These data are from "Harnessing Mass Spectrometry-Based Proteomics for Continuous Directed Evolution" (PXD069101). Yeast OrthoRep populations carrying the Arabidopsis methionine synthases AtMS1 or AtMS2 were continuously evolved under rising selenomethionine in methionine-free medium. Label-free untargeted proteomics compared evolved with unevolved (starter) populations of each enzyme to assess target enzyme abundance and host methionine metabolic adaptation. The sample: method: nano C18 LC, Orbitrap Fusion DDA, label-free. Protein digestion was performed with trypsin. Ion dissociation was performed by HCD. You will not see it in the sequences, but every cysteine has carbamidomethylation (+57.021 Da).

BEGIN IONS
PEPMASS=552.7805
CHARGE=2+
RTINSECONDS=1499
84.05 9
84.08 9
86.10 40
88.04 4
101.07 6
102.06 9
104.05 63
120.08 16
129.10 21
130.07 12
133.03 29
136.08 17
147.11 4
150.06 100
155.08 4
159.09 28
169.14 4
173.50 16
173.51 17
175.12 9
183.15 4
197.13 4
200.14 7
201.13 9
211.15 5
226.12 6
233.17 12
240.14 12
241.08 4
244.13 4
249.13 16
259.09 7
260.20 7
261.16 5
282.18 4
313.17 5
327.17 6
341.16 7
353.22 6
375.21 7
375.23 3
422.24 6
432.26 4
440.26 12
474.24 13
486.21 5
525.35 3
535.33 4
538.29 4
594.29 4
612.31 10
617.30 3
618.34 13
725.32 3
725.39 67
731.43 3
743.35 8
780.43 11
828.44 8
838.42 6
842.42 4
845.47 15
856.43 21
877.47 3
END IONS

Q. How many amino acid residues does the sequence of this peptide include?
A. 11 amino acid residues.

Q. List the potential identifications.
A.
- LPAASLGDMVM (very strong)

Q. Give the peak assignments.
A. y1 150.06; b8 725.39; imm M 104.05; imm L/I 86.10; b9 856.43; y2 249.13; int PAA 240.14; b5 440.26; int SL 201.13; a9 828.44; b4 353.22; b5-H2O 422.24; int PAAS 327.17; b9-H2O 838.42; b2 211.15; a2 183.15; b6-H2O 535.33; imm D 88.04; b3 282.18

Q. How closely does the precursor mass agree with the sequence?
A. theoretical_mz=552.7750; error=+9.9 ppm.

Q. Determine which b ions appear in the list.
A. b2, b3, b4, b5, b8 and b9.

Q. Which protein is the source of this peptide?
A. Large ribosomal subunit protein uL14A (RPL23A, P0CX41), residues 49 to 59.